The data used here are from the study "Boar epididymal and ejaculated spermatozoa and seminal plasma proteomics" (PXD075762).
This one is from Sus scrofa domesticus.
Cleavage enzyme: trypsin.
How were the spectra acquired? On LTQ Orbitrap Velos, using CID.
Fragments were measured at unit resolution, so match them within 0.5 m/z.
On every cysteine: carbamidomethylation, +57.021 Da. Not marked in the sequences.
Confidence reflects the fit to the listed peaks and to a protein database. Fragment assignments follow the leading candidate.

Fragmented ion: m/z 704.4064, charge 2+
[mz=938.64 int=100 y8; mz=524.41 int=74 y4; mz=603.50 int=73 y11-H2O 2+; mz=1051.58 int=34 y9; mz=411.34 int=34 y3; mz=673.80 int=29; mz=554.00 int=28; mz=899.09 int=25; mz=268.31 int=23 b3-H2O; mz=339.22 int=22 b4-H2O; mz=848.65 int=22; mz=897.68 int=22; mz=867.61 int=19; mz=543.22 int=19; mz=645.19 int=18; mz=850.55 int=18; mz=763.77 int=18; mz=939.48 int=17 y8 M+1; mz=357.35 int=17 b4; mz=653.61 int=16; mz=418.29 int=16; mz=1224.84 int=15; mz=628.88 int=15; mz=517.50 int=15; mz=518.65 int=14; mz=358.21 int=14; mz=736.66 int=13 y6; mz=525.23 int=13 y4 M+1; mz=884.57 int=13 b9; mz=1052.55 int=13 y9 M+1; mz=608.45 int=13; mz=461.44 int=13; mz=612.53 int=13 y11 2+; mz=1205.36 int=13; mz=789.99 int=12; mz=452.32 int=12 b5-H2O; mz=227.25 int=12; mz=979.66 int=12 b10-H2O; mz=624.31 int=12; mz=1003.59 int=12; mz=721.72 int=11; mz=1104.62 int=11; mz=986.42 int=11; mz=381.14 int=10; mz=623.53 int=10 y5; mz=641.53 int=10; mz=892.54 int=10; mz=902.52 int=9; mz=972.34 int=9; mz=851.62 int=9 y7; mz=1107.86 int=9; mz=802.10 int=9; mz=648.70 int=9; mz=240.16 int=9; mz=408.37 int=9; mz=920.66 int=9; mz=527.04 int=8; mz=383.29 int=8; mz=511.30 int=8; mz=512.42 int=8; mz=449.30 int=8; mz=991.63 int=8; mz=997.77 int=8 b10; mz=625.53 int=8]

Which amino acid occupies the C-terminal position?
Lysine, i.e. K.

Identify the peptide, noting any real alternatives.
IATALSDLVIYTK [very high]

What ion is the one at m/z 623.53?
The ion y5 accounts for m/z 623.53: the last 5 residues (VIYTK), charge 1+.

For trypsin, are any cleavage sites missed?
It has none.

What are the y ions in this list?
y3, y4, y5, y6, y7, y8, y9 and y11.

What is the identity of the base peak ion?
At m/z 938.64 the ion is y8, which denotes the last 8 residues (SDLVIYTK), charge 1+.